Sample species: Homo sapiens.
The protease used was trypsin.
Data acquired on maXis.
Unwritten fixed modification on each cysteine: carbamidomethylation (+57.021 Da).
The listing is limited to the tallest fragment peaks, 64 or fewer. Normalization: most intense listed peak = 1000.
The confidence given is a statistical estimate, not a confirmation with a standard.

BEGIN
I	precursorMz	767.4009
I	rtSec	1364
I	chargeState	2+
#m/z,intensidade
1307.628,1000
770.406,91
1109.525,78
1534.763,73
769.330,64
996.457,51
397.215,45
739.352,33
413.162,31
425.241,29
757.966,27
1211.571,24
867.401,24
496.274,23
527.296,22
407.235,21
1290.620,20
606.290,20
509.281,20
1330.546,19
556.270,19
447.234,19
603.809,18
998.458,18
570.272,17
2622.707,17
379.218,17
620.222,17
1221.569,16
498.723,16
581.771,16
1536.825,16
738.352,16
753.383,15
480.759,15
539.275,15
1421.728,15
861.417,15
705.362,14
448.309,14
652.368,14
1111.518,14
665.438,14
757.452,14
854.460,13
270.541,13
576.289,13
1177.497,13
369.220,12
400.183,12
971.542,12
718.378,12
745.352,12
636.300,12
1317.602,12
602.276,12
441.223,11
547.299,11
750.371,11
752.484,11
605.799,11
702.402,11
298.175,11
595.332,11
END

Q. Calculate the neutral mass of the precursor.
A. The m/z less the proton mass (1.00728), all multiplied by 2, is 1532.787 Da.

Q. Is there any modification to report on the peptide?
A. No modifications to list.

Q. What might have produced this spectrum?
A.
1. IIPTLEEYQHYK: 0.99

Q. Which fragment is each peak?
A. 1307.628 is y10, 1109.525 is y8, 996.457 is y7, 867.401 is y6, 1290.620 is y10-NH3, 447.234 is y3, 603.809 is b10-H2O++, 498.723 is y7++, 738.352 is y5, 605.799 is y9++

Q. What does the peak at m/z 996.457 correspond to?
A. The peak at m/z 996.457 is assigned to y7, which represents the last 7 residues (EEYQHYK), charge 1+.